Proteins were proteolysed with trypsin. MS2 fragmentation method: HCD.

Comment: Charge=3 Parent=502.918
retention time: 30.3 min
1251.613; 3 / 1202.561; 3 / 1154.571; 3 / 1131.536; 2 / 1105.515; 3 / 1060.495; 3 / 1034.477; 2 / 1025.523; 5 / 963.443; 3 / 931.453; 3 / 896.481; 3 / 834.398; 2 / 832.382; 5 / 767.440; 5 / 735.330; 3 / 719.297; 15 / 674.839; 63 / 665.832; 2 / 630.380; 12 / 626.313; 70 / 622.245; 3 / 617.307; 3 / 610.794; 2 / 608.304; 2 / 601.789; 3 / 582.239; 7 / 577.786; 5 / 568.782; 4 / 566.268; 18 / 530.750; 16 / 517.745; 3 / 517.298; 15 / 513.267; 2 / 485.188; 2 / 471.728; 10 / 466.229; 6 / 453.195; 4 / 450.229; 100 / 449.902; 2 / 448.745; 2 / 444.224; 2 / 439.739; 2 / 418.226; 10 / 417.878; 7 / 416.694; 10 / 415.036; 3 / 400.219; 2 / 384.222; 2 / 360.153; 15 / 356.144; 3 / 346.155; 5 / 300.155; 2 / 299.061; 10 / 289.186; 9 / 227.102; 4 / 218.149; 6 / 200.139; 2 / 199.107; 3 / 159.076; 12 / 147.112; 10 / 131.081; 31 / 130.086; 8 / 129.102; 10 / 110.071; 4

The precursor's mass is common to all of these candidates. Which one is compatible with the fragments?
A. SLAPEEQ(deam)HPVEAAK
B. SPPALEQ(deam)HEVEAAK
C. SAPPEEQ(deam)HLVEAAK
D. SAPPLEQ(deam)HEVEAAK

The peptide is SAPPEEQ(deam)HLVEAAK (C). How many b and y ions match? 5 for A, 7 for B, 18 for C and 11 for D.

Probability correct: 99%
Marked peaks: 147.112 [y(1)], 218.149 [y(2)], 289.186 [y(3)], 418.226 [y(4)], 517.298 [y(5)], 630.380 [y(6)], 767.440 [y(7)], 384.222 [y(7)^2], 896.481 [y(8)], 448.745 [y(8)^2], 1025.523 [y(9)], 513.267 [y(9)^2], 1154.571 [y(10)], 577.786 [y(10)^2], 1251.613 [y(11)], 626.313 [y(11)^2], 417.878 [y(11)^3], 674.839 [y(12)^2], 450.229 [y(12)^3], 159.076 [b(2)], 129.102 [y(1)-H2O], 130.086 [y(1)-NH3], 200.139 [y(2)-H2O], 400.219 [y(4)-H2O], 439.739 [y(8)-H2O^2], 568.782 [y(10)-H2O^2], 617.307 [y(11)-H2O^2], 665.832 [y(12)-H2O^2], 131.081 [a(2)], 199.107 [internal PE-CO], 227.102 [internal PE], 300.155 [internal VEA], 356.144 [internal PEE], 453.195 [internal PPEE], 485.188 [internal PEEQ(deam)], 582.239 [internal PPEEQ(deam)], 622.245 [internal PEEQ(deam)H], 719.297 [internal PPEEQ(deam)H], 735.330 [internal PEEQ(deam)HL], 110.071 [H immonium]